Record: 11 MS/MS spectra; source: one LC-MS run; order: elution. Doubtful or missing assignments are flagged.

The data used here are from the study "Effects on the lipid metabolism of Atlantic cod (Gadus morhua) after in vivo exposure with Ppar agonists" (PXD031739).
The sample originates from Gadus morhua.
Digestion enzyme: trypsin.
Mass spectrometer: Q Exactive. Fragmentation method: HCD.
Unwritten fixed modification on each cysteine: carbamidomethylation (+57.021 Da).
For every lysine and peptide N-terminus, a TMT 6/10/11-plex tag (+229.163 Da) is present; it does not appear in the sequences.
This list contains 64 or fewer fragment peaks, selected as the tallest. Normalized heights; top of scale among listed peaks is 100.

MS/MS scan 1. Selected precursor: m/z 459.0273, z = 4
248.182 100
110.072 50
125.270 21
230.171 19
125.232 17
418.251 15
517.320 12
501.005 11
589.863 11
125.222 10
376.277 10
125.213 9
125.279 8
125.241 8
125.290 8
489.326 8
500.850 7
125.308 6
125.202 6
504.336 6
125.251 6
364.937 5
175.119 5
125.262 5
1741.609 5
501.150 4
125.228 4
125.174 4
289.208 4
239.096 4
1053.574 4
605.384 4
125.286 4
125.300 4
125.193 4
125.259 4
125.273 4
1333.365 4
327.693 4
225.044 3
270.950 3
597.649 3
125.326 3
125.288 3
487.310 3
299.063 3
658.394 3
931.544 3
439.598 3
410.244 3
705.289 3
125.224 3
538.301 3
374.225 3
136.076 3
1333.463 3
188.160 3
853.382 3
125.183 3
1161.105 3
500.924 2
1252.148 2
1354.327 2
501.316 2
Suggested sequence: unassigned
Observed mass: 1832.080 Da

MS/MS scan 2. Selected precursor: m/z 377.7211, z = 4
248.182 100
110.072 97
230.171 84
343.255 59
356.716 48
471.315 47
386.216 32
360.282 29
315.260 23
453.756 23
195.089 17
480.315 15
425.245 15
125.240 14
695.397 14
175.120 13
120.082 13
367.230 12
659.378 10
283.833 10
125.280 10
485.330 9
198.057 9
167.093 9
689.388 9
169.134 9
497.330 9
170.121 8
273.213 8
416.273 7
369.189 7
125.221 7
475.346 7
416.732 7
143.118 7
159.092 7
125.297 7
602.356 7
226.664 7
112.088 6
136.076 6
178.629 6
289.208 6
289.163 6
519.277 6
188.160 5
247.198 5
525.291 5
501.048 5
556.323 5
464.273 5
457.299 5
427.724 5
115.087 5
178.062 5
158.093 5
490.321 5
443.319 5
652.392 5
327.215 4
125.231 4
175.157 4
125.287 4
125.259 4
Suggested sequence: LQMGHGLRPGGR (0.90)
Theoretical neutral mass: 1506.8404 Da
Share of listed intensity explained: 59%
Protein match: Pentraxin family member (LOC115535833, A0A8C5CNS7)
Observed mass: 1506.855 Da
Ion assignments: immonium H (110.07), tag ion (230.17), b1 (343.26), y7++ (356.72), b2 (471.32), y4 (386.22), a1 (315.26), y9++ (453.76), int(GH) (195.09), y8++ (425.25), y7-NH3 (695.40), y1 (175.12), b4 (659.38), y8+++ (283.83), int(GH-CO) (167.09), y4-NH3 (369.19), y8-NH3++ (416.73), b3 (602.36), immonium R-NH3 (112.09), y3 (289.16), y10++ (519.28), y5-NH3 (525.29), int(HGLR) (464.27), y1-NH3 (158.09), a2 (443.32), int(GLR) (327.22)

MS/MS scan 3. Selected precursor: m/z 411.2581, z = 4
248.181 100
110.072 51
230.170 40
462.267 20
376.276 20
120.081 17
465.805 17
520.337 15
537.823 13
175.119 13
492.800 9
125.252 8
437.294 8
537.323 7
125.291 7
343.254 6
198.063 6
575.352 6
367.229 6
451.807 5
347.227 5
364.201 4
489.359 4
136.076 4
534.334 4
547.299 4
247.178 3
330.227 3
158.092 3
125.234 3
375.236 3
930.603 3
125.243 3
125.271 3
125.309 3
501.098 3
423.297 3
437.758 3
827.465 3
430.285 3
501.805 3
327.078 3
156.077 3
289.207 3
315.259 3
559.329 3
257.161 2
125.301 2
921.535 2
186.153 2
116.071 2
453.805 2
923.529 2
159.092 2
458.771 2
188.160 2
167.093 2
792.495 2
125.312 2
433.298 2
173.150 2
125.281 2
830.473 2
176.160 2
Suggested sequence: unidentified
Observed mass: 1641.003 Da

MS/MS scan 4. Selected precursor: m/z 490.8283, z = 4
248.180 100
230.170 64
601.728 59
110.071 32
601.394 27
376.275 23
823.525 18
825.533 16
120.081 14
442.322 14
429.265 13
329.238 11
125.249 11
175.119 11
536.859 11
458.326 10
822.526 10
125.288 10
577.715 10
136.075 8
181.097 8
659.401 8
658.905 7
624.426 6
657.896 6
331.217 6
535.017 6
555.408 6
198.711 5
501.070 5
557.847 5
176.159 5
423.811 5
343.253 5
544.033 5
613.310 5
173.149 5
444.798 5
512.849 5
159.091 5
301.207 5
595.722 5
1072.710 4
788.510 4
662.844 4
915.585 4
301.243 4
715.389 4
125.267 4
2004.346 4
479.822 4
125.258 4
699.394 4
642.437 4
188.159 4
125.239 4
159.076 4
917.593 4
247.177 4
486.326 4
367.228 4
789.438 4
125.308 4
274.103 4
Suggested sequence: TLSKPELKK (0.30)
Observed mass: 1959.284 Da
Ion assignments: tag ion (230.17), y1 (376.28), y5++ (536.86), b1 (331.22), b6++ (557.85), y3++ (423.81), y8+++ (544.03), b4++ (444.80), y5 (1072.71), y4-NH3++ (479.82), parent-H2O++++ (486.33)

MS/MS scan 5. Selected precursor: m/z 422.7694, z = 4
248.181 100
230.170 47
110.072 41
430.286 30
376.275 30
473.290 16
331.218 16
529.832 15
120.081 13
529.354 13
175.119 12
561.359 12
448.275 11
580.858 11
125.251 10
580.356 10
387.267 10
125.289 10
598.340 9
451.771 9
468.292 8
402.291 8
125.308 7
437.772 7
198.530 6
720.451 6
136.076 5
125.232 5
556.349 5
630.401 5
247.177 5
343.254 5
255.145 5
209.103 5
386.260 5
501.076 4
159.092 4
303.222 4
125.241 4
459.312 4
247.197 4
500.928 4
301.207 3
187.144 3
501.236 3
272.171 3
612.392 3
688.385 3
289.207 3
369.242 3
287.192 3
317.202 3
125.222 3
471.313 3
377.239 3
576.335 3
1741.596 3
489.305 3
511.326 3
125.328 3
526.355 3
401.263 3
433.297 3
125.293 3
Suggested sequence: TVVTLAHLRPVPR (0.99)
Theoretical neutral mass: 1687.0460 Da
Share of listed intensity explained: 44%
Protein match: E3 ubiquitin-protein ligase NRDP1 (rnf41, A0A8C5FS74)
Observed mass: 1687.048 Da
Ion assignments: tag ion (230.17), immonium H (110.07), b2 (430.29), y8++ (473.29), b1 (331.22), y9++ (529.83), b3 (529.35), y1 (175.12), y10++ isotope (580.86), y10++ (580.36), y4 (468.29), a2 (402.29), y7++ (437.77), y6-NH3 (720.45), b4 (630.40), y2-NH3 (255.15), a1 (303.22), y2 (272.17), b4-H2O (612.39), y6++ (369.24)

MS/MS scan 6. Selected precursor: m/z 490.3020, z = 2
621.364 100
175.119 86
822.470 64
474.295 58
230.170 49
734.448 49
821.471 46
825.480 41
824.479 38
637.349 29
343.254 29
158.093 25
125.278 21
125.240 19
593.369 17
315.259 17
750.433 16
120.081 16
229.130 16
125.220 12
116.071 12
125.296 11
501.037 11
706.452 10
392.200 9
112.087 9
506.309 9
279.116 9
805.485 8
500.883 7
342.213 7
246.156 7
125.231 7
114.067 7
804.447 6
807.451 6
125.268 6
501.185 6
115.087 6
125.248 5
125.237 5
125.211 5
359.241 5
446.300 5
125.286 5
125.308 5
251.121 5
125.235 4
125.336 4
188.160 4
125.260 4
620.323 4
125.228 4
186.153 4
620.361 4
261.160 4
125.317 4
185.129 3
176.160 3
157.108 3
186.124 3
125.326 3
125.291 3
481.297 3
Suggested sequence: none found
Observed mass: 978.589 Da

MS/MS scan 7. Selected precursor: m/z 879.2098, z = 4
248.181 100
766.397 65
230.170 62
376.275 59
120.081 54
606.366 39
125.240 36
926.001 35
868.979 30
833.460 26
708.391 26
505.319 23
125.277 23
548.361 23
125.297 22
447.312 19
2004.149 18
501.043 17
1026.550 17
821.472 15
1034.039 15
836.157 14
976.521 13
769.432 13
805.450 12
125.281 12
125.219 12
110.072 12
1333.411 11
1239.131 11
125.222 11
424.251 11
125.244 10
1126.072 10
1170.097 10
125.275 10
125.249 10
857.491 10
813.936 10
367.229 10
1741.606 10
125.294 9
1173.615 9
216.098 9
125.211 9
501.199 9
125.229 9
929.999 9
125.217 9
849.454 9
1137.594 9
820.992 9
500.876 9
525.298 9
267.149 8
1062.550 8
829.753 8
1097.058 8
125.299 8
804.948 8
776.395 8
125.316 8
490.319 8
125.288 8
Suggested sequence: unknown
Observed mass: 3512.810 Da

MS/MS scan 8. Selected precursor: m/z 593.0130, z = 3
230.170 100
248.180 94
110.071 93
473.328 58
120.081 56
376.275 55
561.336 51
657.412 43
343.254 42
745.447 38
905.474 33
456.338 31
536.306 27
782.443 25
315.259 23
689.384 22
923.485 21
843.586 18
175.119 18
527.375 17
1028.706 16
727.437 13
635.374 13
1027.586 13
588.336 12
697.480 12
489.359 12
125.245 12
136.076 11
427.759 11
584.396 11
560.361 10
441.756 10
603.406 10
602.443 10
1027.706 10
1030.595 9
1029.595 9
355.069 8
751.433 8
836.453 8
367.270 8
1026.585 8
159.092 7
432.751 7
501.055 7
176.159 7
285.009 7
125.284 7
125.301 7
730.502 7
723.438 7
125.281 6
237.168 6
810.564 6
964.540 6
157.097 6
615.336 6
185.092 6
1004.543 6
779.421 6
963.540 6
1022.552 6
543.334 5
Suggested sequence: LLAMSHIFVCK (0.98)
Theoretical neutral mass: 1776.0196 Da
Share of listed intensity explained: 44%
Protein match: Cytoplasmic dynein 1 heavy chain 1 (DYNC1H1, A0A8C4Z9E7)
Observed mass: 1776.017 Da
Ion assignments: tag ion (230.17), immonium H (110.07), immonium F (120.08), y1 (376.28), b1 (343.25), b5 (745.45), b2 (456.34), y2 (536.31), y4 (782.44), a1 (315.26), b3 (527.38), b5-H2O (727.44), y3 (635.37), b6++ (441.76), b6-H2O++ (432.75)

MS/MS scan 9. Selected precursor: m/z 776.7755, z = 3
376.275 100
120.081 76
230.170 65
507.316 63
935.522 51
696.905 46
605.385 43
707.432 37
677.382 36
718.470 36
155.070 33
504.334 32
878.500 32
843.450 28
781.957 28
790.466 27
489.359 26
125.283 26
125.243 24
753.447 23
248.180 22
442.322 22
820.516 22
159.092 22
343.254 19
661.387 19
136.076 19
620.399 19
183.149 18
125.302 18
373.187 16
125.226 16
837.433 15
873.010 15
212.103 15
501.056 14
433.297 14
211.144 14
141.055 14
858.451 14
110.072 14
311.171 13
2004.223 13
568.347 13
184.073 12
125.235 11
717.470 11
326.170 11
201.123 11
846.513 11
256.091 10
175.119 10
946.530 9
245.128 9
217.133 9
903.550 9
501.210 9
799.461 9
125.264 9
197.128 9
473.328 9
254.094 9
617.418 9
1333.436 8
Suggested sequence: IVYICGPLDTFLSIMK (0.99)
Theoretical neutral mass: 2327.3039 Da
Share of listed intensity explained: 43%
Protein match: Guanylate cyclase (LOC115541575, A0A8C5CX23)
Observed mass: 2327.305 Da
Ion assignments: y1 (376.28), immonium F (120.08), tag ion (230.17), y2 (507.32), b6 (935.52), b3 (605.39), y4 (707.43), b4 (718.47), b5 (878.50), b2 (442.32), y5 (820.52), b1 (343.25), immonium Y (136.08), y3 (620.40), int(PLD) (326.17)

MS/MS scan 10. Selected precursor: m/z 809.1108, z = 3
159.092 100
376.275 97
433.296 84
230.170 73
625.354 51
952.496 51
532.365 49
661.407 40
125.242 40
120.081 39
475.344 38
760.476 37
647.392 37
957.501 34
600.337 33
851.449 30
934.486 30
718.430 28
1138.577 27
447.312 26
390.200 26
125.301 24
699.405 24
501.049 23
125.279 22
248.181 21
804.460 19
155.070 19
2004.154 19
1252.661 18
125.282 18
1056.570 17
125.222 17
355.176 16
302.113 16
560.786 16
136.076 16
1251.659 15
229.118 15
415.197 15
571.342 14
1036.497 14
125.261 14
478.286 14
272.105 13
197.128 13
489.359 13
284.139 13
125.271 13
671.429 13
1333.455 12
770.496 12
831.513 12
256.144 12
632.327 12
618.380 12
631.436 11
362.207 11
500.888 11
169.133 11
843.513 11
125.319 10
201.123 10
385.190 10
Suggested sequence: TFFPETWLWDIVEVGK (0.99)
Theoretical neutral mass: 2424.3135 Da
Share of listed intensity explained: 50%
Protein match: Alpha-2-macroglobulin-like (LOC115560909, A0A8C5BZ34)
Observed mass: 2424.311 Da
Ion assignments: immonium W (159.09), y1 (376.28), y2 (433.30), tag ion (230.17), b3 (625.35), b6 (952.50), y3 (532.37), y4 (661.41), immonium F (120.08), y5 (760.48), b5 (851.45), b6-H2O (934.49), b7 (1138.58), b8 isotope (1252.66), int(WD) (302.11), b8 (1251.66), int(DI) (229.12), int(LWD) (415.20), b2 (478.29), int(DI-CO) (201.12)

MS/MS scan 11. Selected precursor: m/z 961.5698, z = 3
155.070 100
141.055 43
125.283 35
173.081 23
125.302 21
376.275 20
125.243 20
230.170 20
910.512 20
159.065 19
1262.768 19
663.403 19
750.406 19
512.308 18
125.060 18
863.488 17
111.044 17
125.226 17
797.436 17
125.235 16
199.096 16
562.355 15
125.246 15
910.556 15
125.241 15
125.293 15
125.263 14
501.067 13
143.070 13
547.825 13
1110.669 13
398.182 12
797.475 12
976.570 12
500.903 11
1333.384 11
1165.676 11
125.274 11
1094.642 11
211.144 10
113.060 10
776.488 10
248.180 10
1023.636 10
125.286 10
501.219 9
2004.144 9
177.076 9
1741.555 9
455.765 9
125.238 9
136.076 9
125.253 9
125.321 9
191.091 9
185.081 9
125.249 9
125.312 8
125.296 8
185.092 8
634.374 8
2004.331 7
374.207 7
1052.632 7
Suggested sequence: SPVGVAGLISPWNLPLYLLTWK (0.90)
Theoretical neutral mass: 2881.6876 Da
Share of listed intensity explained: 17%
Protein match: Aldehyde dehydrogenase 8 family, member A1 (ALDH8A1, A0A8C5C8A6)
Observed mass: 2881.688 Da
Ion assignments: y1 (376.28), tag ion (230.17), y8 (1262.77), y3 (663.40), y2 (562.36), b8 (910.56), b10 (1110.67), b7 (797.48), y4 (776.49), b9 (1023.64), immonium Y (136.08), y6 (1052.63)